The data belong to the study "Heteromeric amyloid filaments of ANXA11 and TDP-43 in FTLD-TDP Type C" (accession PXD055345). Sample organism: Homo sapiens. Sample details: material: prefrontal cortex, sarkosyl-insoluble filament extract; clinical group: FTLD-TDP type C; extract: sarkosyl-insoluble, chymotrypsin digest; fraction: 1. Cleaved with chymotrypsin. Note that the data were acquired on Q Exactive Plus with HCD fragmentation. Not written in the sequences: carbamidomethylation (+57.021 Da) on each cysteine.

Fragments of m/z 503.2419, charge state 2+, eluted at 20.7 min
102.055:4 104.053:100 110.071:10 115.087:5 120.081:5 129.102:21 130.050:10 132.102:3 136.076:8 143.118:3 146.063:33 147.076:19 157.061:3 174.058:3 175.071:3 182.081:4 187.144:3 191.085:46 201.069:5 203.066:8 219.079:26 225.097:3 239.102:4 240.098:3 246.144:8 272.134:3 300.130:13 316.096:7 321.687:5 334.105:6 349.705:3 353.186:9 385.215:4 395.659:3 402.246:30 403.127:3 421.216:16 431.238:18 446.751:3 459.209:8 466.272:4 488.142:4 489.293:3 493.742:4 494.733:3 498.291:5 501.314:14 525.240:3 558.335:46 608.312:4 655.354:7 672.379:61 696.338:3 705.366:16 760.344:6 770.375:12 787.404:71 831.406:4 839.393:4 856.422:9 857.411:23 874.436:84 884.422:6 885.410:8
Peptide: MSDNGVRVQ (confidence 99%)
Modified residues: none; Molecular formula: C39H68N14O15S; Calculated mass: 1004.4709 Da; Intensity explained: 70%; Bonds covered: 8 of 8; Protein match: Succinate--CoA ligase [GDP-forming] subunit beta, mitochondrial (SUCLG2, Q96I99); Protein positions: 49-57; Protein's organism: Homo sapiens; Residues the ladder does not order: none
Interpreted peaks: [(104.053, "imm(M)"), (130.050, "y1-NH3"), (147.076, "y1"), (175.071, "int. SD-CO"), (191.085, "a2"), (201.069, "b2-H2O"), (203.066, "int. SD"), (219.079, "b2"), (246.144, "y2"), (316.096, "b3-H2O"), (334.105, "b3"), (385.215, "y3-NH3"), (402.246, "y3"), (488.142, "b5-NH3"), (494.733, "parent-NH3(2+)"), (501.314, "y4"), (558.335, "y5"), (655.354, "y6-NH3"), (672.379, "y6"), (760.344, "b7"), (770.375, "y7-NH3"), (787.404, "y7"), (856.422, "y8-H2O"), (857.411, "y8-NH3"), (874.436, "y8")]